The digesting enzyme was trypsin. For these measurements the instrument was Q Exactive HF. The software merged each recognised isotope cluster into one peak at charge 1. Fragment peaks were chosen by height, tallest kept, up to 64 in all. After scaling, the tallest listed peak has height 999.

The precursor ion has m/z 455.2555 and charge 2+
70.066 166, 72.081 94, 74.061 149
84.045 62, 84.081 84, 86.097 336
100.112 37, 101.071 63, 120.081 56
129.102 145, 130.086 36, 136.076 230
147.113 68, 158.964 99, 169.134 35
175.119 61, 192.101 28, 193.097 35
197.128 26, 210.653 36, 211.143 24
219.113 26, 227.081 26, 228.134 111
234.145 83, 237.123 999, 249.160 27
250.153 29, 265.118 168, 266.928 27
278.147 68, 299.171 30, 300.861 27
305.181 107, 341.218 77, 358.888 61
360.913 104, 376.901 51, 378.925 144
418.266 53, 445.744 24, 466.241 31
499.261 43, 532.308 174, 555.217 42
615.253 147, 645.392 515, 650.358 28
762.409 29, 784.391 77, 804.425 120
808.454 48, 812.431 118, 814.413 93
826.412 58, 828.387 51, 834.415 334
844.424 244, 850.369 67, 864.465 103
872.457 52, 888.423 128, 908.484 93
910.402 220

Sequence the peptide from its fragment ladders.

With a charge of 2+, the precursor at m/z 455.2555 amounts to 908.496 Da as a neutral molecule.

y ions read from the C-terminal end; the starting point is water plus a proton (19.018):
y1 147.113: +128.095 = K
y2 234.145: +87.032 = S
y3 305.181: +71.036 = A
y4 418.266: +113.085 = L/I
y5 532.308: +114.042 = N
y6 645.392: +113.084 = L/I
y7 808.454: +163.062 = Y
Mass difference, last y ion to MH+: 101.05 = T

TYLNLASK, calculated mass 908.497 Da, is the peptide that was matched. The steps do not tell L from I, so the letters chosen there are not shown by the ladders.

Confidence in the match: firm
Ions assigned: 147.113: y1, 234.145: y2, 305.181: y3, 418.266: y4, 532.308: y5, 645.392: y6, 808.454: y7, 265.118: b2, 129.102: y1-H2O, 130.086: y1-NH3, 74.061: a1, 237.123: a2, 228.134: int(LN), 299.171: int(NLA), 341.218: int(LNL), 84.081: K-NH3 immonium, 86.097: L/I immonium, 136.076: Y immonium